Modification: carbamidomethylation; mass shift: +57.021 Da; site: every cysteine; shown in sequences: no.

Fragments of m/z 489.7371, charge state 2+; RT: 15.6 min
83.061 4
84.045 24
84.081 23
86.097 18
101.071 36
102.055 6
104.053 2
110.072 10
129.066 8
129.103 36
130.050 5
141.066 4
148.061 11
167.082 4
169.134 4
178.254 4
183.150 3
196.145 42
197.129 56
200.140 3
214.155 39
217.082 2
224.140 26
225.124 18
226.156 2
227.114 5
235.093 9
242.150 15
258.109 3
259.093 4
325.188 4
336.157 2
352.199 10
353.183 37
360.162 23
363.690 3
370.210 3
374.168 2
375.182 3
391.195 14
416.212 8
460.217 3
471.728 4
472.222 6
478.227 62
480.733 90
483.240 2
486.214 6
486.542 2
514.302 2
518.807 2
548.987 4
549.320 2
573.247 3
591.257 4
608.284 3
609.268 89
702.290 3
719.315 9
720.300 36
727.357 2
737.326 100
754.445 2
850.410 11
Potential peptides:
  QLQMSRSE (0.99)
Modifications: none
Elemental formula: C38H67N13O15S
Calculated mass: 977.4600 Da
Cleavages seen: 7 of 7
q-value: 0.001
Source protein: Keratin, type I cytoskeletal 19 (KRT19, P08727)
Position in protein: 288-295
Organism: Homo sapiens
Measured neutral mass: 977.460 Da
Assigned peaks: y(1) (148.061) | y(2) (235.093) | y(3) (391.195) | y(4) (478.227) | y(5) (609.268) | y(6) (737.326) | y(7) (850.410) | b(2) (242.150) | b(3) (370.210) | b(7)^2 (416.212) | y(1)-H2O (130.050) | y(2)-H2O (217.082) | y(3)-NH3 (374.168) | y(4)-H2O (460.217) | y(5)-H2O (591.257) | y(6)-H2O (719.315) | y(6)-NH3 (720.300) | y(6)-H2O^2 (360.162) | b(2)-H2O (224.140) | b(2)-NH3 (225.124) | b(3)-H2O (352.199) | b(3)-NH3 (353.183) | b(4)-H2O (483.240) | b(6)-NH3 (727.357) | b(6)-H2O^2 (363.690) | a(1) (101.071) | a(2) (214.155) | precursor-H2O^2 (480.733) | int MSR (375.182) | Imm-E-H2O (84.045) | Imm-L/I (86.097) | Imm-E (102.055) | Imm-M (104.053)

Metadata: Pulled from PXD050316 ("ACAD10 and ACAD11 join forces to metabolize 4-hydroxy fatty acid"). Organism of origin: Homo sapiens. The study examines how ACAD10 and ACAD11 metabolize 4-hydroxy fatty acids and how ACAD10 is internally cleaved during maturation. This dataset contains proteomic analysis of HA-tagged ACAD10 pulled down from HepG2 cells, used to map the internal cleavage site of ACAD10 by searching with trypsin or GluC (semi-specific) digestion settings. Sample details: material: cell lysate affinity pull-down; extract: anti-HA pull-down. Proteins were digested with Glu-C. Setup: Orbitrap Fusion Lumos, HCD.